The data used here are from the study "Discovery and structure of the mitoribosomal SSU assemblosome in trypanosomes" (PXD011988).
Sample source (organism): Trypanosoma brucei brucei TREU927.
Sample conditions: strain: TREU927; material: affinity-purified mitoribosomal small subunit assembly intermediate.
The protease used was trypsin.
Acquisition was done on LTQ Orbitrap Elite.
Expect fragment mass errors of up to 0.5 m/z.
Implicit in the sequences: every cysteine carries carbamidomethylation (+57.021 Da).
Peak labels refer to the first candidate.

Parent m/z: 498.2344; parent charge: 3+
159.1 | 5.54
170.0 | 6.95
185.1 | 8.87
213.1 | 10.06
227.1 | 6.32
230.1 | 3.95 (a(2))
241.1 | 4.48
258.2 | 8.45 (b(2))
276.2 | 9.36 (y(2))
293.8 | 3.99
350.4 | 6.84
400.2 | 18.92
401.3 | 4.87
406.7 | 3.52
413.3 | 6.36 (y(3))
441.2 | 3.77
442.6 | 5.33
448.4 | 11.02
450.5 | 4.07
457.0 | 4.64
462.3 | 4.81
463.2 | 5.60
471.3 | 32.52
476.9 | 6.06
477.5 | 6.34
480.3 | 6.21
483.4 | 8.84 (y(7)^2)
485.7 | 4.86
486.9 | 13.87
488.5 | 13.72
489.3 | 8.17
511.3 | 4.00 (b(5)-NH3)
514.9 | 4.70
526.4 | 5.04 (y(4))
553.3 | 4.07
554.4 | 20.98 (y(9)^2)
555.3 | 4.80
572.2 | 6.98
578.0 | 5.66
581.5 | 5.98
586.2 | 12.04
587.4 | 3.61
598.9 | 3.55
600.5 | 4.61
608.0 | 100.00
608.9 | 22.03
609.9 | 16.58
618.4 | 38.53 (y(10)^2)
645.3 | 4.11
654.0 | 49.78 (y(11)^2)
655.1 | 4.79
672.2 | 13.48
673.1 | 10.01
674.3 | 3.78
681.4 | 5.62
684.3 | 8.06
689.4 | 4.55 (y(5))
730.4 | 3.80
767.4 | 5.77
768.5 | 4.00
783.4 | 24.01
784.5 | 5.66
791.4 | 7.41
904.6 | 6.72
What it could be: {"WAQAAM(+15.99)EYLHEK": "99%"}
Mods: oxidation on M6
Bonds covered: 8 of 11
Source protein: Uncharacterized protein (Tb10.389.1710, Q389D7)
Position in protein: 37-48
Protein's organism: Trypanosoma brucei
Precursor neutral mass: 1491.681 Da